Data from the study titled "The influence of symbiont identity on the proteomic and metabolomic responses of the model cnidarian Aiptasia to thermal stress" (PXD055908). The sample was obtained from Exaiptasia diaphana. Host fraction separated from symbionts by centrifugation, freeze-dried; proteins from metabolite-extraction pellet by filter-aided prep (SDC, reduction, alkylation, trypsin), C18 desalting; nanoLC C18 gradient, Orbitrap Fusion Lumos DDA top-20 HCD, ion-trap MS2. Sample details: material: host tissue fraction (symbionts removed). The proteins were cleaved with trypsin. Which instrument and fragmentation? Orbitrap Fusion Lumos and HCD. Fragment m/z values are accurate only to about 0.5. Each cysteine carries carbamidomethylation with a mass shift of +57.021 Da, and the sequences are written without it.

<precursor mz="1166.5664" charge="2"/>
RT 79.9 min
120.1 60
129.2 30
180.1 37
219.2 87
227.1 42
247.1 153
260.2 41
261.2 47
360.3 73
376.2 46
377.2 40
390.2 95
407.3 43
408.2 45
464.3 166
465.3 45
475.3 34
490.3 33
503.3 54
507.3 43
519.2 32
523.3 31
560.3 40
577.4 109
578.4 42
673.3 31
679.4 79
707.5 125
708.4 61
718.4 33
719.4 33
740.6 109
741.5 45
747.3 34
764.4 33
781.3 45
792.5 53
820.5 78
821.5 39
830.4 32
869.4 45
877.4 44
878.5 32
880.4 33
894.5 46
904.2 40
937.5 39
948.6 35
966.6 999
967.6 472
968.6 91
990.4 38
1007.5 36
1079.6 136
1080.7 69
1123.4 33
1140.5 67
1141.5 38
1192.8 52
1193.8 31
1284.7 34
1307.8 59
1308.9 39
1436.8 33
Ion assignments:
966.6	y8
967.6	y8 isotope
464.3	y4
247.1	b2
1079.6	y9
577.4	y5
740.6	y6
390.2	y3-NH3
219.2	a2
360.3	b3
1080.7	y9 isotope
1140.5	b9
120.1	imm F
1307.8	y11
1192.8	y10
465.3	y4 isotope
741.5	y6 isotope
869.4	y7
407.3	y3
507.3	b4
578.4	y5 isotope
260.2	y2
560.3	y5-NH3
1308.9	y11 isotope
1141.5	b9 isotope
1007.5	b8-H2O
948.6	y8-H2O
719.4	b6-NH3
1123.4	b9-NH3
718.4	b6-H2O
1436.8	y12
490.3	b4-NH3
1193.8	y10 isotope
129.2	y1-H2O
Top candidate: VFIM[Oxidation]DNCEDLIPEYLGFIK 0.99
Modifications: oxidation on M4; Formula: C107H162N22O32S2; Calculated monoisotopic mass: 2331.1167 Da; Precursor mass error: +0.7 ppm; Explained intensity: 71%; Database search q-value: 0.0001; Neutral mass: 2331.118 Da